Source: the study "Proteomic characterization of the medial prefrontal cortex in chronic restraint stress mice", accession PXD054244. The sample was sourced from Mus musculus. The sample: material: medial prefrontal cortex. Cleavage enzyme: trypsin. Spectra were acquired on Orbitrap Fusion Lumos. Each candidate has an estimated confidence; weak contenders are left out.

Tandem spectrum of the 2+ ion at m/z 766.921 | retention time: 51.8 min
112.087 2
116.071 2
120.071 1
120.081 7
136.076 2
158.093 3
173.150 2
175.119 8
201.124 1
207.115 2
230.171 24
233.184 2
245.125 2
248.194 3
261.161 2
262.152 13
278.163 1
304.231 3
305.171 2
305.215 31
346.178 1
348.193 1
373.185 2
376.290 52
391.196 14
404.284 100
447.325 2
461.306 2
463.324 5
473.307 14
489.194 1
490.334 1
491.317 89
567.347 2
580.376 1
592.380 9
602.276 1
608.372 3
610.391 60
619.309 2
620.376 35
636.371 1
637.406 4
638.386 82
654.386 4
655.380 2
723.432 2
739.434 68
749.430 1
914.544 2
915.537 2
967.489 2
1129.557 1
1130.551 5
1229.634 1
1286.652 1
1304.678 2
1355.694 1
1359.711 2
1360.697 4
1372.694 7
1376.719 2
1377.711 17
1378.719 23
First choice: [+304.2071]-VYSLFLDESR
ID confidence: 99%
PTMs: a TMTpro tag on the N-terminus; Formula: C64[13C]7H110N14[15N]2O21; Theoretical neutral mass: 1531.8207 Da; Bonds covered: 7 of 9; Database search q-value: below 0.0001; Protein match: RuvB-like 2 (Ruvbl2, Q9WTM5); Location: 429-438; Stretches of unproven order: L4-F5, L6-D7
Annotated peaks:
112.087 2 Imm-R-NH3
116.071 2 n/a
120.071 1 n/a
120.081 7 Imm-F
136.076 2 Imm-Y
158.093 3 y1-NH3
173.150 2 n/a
175.119 8 y1
201.124 1 n/a
207.115 2 n/a
230.171 24 n/a
233.184 2 n/a
245.125 2 y2-NH3
248.194 3 n/a
261.161 2 n/a
262.152 13 y2
278.163 1 n/a
304.231 3 n/a
305.171 2 n/a
305.215 31 whole tag
346.178 1 n/a
348.193 1 internal SLF
373.185 2 y3-H2O
376.290 52 a1
391.196 14 y3
404.284 100 b1
447.325 2 n/a
461.306 2 n/a
463.324 5 n/a
473.307 14 n/a
489.194 1 y4-NH3
490.334 1 n/a
491.317 89 n/a
567.347 2 b2
580.376 1 n/a
592.380 9 n/a
602.276 1 y5-NH3
608.372 3 n/a
610.391 60 n/a
619.309 2 y5
620.376 35 n/a
636.371 1 b3-H2O
637.406 4 n/a
638.386 82 n/a
654.386 4 b3
655.380 2 n/a
723.432 2 n/a
739.434 68 n/a
749.430 1 n/a
914.544 2 b5
915.537 2 n/a
967.489 2 n/a
1129.557 1 y9
1130.551 5 n/a
1229.634 1 n/a
1286.652 1 n/a
1304.678 2 n/a
1355.694 1 n/a
1359.711 2 n/a
1360.697 4 n/a
1372.694 7 n/a
1376.719 2 n/a
1377.711 17 n/a
1378.719 23 n/a